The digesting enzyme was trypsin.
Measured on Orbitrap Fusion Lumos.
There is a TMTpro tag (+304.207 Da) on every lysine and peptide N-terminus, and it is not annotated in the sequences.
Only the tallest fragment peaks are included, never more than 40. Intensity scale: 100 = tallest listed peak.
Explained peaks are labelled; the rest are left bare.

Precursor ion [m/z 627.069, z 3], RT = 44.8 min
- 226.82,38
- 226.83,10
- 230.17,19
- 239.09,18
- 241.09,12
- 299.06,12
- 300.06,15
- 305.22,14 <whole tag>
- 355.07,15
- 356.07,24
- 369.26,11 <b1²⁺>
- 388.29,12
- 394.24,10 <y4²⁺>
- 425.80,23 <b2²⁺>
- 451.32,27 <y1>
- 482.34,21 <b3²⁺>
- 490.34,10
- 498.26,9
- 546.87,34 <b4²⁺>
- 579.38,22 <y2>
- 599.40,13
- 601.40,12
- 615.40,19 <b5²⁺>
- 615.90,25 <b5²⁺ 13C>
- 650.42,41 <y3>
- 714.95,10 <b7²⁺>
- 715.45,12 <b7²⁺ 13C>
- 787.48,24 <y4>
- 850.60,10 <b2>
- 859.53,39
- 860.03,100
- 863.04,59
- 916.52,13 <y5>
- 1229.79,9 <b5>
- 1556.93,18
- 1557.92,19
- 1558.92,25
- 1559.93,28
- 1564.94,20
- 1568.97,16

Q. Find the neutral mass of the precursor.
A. The calculation (m/z − 1.00728) × 3 returns 1878.185 Da.

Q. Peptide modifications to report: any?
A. No, nothing to report.

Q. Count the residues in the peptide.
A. The peptide has 8 residues.

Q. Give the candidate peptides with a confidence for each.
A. KLIEHAQK
Assignment confidence: confident, 99%

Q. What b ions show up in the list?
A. b1, b2, b3, b4, b5 and b7.